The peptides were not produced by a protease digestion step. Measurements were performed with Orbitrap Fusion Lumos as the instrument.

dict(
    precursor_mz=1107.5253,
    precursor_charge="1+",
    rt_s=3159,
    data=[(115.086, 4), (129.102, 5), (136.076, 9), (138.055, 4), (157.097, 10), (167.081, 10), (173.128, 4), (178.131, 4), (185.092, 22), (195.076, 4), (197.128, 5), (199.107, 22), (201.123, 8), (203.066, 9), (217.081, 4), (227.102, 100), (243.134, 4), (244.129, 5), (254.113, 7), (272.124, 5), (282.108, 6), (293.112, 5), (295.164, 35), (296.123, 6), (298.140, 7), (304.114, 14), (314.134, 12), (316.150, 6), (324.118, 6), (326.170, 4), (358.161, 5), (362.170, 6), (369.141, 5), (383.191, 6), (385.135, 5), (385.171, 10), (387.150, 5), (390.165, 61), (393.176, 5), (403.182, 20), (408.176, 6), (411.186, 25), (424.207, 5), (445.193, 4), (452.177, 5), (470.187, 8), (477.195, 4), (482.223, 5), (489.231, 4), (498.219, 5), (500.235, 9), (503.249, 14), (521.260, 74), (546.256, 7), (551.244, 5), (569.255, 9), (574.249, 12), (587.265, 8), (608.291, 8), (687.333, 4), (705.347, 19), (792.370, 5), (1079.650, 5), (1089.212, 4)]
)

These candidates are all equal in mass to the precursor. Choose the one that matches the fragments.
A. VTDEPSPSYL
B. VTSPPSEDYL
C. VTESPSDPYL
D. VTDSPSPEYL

Best fit: D
b and y ion matches: 5 for A, 2 for B, 2 for C and 11 for D.

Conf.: secure
Matched peaks: 136.076 imm(Y), 173.128 a(2)+, 201.123 b(2)+, 254.113 internal-SPS-H2O, 272.124 internal-SPS, 295.164 y(2)+, 296.123 internal-SPE-H2O, 304.114 internal-TDS, 314.134 internal-SPE, 316.150 b(3)+, 387.150 internal-DSPS, 390.165 internal-PEY, 403.182 b(4)+, 411.186 internal-PSPE, 424.207 y(3)+, 477.195 internal-SPEY, 482.223 b(5)-H2O+, 500.235 b(5)+, 503.249 y(4)-H2O+, 521.260 y(4)+, 569.255 b(6)-H2O+, 574.249 internal-PSPEY, 587.265 b(6)+, 608.291 y(5)+, 687.333 y(6)-H2O+, 705.347 y(6)+, 792.370 y(7)+